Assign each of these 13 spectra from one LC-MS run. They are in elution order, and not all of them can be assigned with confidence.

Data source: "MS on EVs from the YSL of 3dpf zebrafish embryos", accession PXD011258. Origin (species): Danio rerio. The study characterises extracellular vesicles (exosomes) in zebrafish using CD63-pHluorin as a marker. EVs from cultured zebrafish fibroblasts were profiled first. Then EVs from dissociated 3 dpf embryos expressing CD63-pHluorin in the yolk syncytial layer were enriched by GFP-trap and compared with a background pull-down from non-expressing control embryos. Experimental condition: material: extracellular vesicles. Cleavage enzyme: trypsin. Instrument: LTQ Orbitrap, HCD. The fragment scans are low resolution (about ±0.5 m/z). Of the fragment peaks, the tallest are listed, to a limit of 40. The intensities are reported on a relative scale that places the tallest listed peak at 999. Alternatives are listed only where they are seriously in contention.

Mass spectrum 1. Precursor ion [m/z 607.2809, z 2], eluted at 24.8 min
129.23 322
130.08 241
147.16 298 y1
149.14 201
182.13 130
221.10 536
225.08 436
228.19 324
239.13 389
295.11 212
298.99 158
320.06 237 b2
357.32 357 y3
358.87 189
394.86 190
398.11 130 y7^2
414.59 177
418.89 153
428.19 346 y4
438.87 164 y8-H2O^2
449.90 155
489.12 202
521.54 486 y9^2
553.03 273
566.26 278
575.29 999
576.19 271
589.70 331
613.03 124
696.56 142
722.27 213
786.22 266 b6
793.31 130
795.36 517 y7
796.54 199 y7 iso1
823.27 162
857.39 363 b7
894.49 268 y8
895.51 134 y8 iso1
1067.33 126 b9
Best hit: D[Carbamidomethyl]M[Oxidation]VHDDAPLK (moderate, 65%) / [Carbamidomethyl]-DM[Oxidation]VHDDAPLK (very weak, 25%)
These differ only in where the modification sits.
Observed mass: 1212.547 Da

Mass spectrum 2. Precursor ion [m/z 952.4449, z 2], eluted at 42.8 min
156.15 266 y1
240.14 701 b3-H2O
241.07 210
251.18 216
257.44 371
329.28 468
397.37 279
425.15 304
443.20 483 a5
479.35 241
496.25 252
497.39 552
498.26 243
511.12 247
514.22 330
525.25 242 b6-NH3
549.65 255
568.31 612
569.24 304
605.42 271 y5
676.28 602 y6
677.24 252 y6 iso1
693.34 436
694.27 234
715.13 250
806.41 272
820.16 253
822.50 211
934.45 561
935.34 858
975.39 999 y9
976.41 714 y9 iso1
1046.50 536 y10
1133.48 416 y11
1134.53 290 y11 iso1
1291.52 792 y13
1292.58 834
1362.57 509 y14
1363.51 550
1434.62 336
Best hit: VSAVNAAGTSAPSDASQYAH (strong, 90%)
Molecular formula: C79H122N24O31
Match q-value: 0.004
Protein's organism: Danio rerio
Observed mass: 1902.875 Da

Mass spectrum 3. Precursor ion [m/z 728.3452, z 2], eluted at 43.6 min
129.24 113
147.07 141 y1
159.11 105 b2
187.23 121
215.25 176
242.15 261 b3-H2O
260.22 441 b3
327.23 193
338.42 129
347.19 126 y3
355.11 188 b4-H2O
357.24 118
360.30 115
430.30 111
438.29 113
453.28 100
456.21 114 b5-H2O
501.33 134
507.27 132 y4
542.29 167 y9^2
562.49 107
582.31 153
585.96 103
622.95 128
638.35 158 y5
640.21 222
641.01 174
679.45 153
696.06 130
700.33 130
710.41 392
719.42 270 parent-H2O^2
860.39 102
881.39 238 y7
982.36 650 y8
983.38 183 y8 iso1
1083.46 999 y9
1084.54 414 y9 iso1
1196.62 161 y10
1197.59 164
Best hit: TGTLTTN[Deamidated]QMC[Carbamidomethyl]VTK (weak, 60%) / TGTLTTNQ[Deamidated]MC[Carbamidomethyl]VTK (weak, 40%)
These differ only in where the modification sits.
Observed mass: 1454.676 Da

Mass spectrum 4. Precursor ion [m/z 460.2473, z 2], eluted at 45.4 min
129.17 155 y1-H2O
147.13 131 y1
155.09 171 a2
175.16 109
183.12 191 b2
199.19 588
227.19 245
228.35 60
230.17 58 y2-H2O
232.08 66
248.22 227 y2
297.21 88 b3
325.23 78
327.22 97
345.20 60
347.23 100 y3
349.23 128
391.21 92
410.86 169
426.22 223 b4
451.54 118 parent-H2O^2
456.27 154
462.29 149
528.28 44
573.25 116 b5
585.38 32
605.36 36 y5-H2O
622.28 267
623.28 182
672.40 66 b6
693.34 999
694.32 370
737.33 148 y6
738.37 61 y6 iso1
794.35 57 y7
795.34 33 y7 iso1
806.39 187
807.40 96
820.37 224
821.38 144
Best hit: [Delta:H(2)C(2)]-VGNEFVTK (strong, 85%) / none of these (very weak, 15%)
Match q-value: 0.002
Observed mass: 918.480 Da

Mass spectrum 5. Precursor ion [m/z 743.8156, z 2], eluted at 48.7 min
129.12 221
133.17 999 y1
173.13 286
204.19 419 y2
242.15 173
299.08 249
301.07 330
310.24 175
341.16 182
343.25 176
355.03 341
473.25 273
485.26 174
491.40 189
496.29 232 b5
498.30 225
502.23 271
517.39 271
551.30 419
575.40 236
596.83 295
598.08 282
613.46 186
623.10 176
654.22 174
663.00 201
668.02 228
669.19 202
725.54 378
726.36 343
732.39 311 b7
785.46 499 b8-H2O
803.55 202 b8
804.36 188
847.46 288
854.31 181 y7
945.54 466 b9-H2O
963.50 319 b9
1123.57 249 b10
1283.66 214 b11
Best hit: EGPLVHVAC[Carbamidomethyl]C[Carbamidomethyl]C[Carbamidomethyl]AN (very strong, 99%)
Molecular formula: C59H95N19O20S3
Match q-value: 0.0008
Observed mass: 1485.617 Da

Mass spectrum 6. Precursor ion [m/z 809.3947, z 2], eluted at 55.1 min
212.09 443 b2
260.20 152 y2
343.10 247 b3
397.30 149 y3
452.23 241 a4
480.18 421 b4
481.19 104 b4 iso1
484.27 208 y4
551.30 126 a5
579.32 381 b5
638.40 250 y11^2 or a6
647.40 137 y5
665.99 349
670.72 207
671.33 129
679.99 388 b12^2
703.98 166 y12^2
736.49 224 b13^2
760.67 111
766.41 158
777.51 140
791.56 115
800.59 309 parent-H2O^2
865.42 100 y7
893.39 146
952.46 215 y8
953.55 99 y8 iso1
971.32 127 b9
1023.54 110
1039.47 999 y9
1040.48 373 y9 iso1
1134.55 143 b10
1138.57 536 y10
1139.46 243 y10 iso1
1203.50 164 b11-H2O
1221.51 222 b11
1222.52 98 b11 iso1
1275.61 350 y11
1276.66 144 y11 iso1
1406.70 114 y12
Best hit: PNMHVSSFAYSHIK (very strong, 99%)
Molecular formula: C73H108N20O20S
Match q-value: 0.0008
Protein's organism: Danio rerio
Observed mass: 1616.775 Da

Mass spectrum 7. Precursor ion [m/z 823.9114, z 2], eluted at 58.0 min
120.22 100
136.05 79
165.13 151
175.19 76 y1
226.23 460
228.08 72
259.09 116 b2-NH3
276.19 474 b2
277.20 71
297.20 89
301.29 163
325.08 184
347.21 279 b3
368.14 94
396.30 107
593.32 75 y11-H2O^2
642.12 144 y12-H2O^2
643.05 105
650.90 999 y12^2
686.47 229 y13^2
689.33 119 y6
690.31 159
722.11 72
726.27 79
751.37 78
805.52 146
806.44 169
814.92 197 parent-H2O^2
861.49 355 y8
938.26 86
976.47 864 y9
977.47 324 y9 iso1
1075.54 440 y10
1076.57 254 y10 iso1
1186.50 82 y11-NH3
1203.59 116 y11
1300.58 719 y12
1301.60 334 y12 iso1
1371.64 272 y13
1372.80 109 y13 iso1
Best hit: FQAPQVN[Deamidated]GDSVQTVR (strong, 90%)
Molecular formula: C70H111N21O25
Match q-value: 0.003
Observed mass: 1645.808 Da

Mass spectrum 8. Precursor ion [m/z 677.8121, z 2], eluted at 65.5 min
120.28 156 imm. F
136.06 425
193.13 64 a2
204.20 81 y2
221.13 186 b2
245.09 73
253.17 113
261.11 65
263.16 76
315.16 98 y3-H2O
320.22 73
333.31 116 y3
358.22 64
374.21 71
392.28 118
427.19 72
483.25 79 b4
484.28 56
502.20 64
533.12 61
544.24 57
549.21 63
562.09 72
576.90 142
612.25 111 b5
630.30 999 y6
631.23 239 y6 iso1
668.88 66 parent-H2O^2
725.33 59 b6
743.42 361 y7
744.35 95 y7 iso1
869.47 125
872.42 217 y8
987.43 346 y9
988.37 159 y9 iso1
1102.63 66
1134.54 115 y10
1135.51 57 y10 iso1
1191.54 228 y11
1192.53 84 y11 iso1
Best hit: YGFN[Deamidated]ELPAEEGK (very strong, 99%)
Molecular formula: C61H87N13O22
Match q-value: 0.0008
Protein's organism: Danio rerio
Observed mass: 1353.610 Da

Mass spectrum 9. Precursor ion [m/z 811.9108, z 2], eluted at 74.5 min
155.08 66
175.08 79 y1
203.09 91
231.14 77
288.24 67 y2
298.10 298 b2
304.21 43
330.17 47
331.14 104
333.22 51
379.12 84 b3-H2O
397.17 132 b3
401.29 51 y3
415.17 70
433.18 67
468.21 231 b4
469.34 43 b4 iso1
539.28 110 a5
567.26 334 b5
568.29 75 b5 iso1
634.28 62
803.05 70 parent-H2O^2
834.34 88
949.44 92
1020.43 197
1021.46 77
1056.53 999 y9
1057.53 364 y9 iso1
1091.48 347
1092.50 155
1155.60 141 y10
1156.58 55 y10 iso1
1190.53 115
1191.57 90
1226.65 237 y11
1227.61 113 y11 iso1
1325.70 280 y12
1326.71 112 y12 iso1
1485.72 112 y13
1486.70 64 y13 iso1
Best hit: HC[Carbamidomethyl]VAVPTC[Carbamidomethyl]PAELLR (very strong, 99%)
Molecular formula: C69H115N21O20S2
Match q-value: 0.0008
Protein's organism: Danio rerio
Observed mass: 1621.807 Da

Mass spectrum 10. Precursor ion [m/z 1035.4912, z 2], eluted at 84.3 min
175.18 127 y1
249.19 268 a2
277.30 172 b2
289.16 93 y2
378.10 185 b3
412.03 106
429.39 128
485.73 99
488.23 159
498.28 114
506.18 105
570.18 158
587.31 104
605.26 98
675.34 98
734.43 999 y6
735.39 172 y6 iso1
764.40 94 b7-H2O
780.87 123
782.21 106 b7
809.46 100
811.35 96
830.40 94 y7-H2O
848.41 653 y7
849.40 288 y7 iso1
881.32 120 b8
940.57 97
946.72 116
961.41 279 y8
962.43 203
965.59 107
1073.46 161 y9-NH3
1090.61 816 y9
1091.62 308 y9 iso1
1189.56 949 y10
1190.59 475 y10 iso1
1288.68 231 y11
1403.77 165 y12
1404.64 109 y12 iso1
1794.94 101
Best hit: LYTSSDDVVELNPSNFNR (very strong, 99%)
Molecular formula: C89H136N24O33
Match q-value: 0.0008
Protein's organism: Danio rerio
Observed mass: 2068.968 Da

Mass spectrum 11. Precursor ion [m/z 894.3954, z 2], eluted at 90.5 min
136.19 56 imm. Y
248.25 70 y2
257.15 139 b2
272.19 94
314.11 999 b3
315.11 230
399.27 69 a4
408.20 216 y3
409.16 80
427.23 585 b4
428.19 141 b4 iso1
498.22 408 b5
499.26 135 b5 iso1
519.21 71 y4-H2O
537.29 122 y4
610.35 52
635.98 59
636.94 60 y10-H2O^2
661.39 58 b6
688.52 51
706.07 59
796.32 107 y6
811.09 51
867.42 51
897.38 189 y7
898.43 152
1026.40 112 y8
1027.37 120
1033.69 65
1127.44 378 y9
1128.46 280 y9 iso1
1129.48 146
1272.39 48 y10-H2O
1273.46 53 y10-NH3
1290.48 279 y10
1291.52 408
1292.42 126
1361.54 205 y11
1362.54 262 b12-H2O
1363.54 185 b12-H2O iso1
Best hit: [Formyl]-DIGLAYTETC[Carbamidomethyl]VEC[Carbamidomethyl]TK (strong, 90%)
Molecular formula: C74H118N18O29S2
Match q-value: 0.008
Protein's organism: Danio rerio
Observed mass: 1786.776 Da

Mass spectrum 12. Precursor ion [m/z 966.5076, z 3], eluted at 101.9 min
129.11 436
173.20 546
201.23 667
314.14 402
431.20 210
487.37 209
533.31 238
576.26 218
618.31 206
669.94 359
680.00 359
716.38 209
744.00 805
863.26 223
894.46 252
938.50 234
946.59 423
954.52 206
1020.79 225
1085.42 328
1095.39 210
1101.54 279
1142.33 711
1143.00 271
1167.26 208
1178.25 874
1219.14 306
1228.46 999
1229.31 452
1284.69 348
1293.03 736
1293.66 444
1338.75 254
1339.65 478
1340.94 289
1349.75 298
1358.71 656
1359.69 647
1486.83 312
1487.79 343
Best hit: no peptide assigned
Observed mass: 2896.501 Da

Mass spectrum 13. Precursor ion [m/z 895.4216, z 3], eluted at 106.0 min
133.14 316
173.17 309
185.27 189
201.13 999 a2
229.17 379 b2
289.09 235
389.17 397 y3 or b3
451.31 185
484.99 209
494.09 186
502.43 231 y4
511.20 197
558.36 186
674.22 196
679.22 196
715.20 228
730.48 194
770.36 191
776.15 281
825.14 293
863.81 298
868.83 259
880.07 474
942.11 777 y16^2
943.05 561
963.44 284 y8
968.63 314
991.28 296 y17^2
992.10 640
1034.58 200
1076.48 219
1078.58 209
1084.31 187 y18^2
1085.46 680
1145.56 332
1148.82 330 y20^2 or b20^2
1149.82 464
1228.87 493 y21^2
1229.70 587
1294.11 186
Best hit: VEC[Carbamidomethyl]GAWVGFEHSTFNGQQ[Deamidated]FILEK (very weak, 35%) / VEC[Carbamidomethyl]GAWVGFEHSTFNGQ[Deamidated]QFILEK (very weak, 30%) / VEC[Carbamidomethyl]GAWVGFEHSTFN[Deamidated]GQQFILEK (very weak, 20%) / none of these (very weak, 15%)
These differ only in where the modification sits.
Protein's organism: Danio rerio
Observed mass: 2683.243 Da